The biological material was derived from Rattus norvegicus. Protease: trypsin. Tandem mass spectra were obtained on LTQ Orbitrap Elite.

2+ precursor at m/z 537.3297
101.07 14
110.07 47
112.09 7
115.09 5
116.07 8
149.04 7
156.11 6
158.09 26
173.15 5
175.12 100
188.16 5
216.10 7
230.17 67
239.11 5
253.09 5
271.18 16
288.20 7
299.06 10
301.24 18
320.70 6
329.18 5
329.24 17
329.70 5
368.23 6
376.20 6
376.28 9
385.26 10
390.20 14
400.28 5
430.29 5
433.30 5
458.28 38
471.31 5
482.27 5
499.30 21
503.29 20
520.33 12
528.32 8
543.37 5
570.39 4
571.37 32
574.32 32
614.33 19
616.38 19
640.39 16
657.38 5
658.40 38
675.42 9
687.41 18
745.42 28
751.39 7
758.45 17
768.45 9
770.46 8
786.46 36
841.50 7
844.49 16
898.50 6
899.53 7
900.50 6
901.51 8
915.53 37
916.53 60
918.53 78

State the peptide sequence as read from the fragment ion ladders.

The precursor has m/z 537.3297 and charge 2+, which gives a neutral mass of 1072.645 Da.

The y ions, taken from the C-terminus, build up from water plus a proton (19.018):
y1 175.12: +156.10 = R
y2 288.20: +113.08 = L/I
y 616.38: +328.18 = residues left unassigned
y 745.42: +129.04 = E
Delta mass, final y ion to intact peptide (MH+): 328.23 = V with the terminal +229.16

b series, N-terminal residue first, counted from a proton (1.007):
b1 329.24: +328.23 = V with the terminal +229.16
b2 458.28: +129.04 = E
b3 571.37: +113.09 = L/I
b4 658.40: +87.03 = S
b5 786.46: +128.06 = Q
b6 899.53: +113.07 = L/I
Last b ion to MH+ minus water: 156.11 = R

So the match is (tmt)-VELSQLR, and its mass works out to 1072.644 Da. Telling L from I takes more than these masses.

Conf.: firm
Fragment assignments:
imm(Q): 101.07
imm(R-NH3): 112.09
y1-NH3: 158.09
y1: 175.12
SQ internal: 216.10
intact tag: 230.17
y2-NH3: 271.18
y2: 288.20
a1: 301.24
LSQ internal: 329.18
b1: 329.24
a2: 430.29
b2: 458.28
precursor-H2O²⁺: 528.32
a3: 543.37
b3: 571.37
y5: 616.38
b4-H2O: 640.39
b4: 658.40
y6: 745.42
b5-H2O: 768.45
b5: 786.46
b6: 899.53